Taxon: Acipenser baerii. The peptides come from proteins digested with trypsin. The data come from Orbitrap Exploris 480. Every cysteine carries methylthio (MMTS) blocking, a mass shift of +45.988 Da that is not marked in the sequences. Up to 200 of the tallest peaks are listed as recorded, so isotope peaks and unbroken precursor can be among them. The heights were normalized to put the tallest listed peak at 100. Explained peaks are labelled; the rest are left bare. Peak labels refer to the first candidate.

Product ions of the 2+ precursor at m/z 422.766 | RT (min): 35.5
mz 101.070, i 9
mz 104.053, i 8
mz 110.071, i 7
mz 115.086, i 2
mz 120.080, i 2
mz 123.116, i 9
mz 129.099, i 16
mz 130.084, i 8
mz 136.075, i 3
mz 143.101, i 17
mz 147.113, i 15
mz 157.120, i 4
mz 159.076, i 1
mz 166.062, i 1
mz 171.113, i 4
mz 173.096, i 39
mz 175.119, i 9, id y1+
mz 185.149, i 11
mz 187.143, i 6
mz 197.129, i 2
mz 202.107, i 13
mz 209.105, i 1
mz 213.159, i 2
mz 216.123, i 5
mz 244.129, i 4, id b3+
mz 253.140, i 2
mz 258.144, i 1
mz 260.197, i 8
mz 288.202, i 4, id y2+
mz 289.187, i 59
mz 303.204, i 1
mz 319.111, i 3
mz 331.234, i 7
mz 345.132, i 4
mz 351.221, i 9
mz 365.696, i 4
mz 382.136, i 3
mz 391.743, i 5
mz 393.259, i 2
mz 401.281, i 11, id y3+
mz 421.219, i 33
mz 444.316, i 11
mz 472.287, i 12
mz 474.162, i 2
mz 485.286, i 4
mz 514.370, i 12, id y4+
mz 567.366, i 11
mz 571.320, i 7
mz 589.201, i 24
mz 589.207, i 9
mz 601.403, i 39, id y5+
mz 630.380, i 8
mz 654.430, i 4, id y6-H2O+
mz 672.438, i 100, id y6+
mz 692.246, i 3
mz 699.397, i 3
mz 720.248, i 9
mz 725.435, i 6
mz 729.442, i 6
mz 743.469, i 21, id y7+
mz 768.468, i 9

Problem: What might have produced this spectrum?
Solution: TAASLILR 99%